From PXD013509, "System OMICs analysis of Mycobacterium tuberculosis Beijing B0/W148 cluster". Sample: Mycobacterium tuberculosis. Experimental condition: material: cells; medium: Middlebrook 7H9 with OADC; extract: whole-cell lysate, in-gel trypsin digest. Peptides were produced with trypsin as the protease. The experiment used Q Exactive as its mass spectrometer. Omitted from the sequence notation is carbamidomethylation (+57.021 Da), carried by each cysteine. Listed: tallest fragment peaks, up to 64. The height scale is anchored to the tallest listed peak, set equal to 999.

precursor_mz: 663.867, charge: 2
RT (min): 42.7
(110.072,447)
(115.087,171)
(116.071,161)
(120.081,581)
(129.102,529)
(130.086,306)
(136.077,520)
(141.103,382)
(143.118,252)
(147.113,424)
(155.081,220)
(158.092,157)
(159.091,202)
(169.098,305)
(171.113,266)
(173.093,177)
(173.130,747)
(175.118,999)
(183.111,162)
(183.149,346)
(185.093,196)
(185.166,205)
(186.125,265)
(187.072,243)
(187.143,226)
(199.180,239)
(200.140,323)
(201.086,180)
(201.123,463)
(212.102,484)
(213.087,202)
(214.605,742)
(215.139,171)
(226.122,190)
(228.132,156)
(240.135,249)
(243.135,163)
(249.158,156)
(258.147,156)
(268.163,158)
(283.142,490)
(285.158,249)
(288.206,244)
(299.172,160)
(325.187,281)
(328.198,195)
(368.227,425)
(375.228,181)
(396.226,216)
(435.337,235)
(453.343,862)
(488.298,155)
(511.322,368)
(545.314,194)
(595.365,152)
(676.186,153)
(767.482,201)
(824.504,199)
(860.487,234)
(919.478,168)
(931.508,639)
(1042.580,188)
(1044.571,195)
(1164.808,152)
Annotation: 147.11 (y1) | 375.23 (y3) | 860.49 (y8) | 931.51 (y9) | 169.10 (b2) | 283.14 (b3) | 396.23 (b4) | 129.10 (y1-H2O) | 130.09 (y1-NH3) | 258.15 (y2-H2O) | 141.10 (a2)
Top hit: APNIAAATELVEK (prob. 0.99)
Chemical formula: C58H99N15O20; Intensity explained: 20%; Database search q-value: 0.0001; Measured neutral mass: 1325.719 Da; Residues the ladder does not order: A1-P2, A6-L10, V11-E12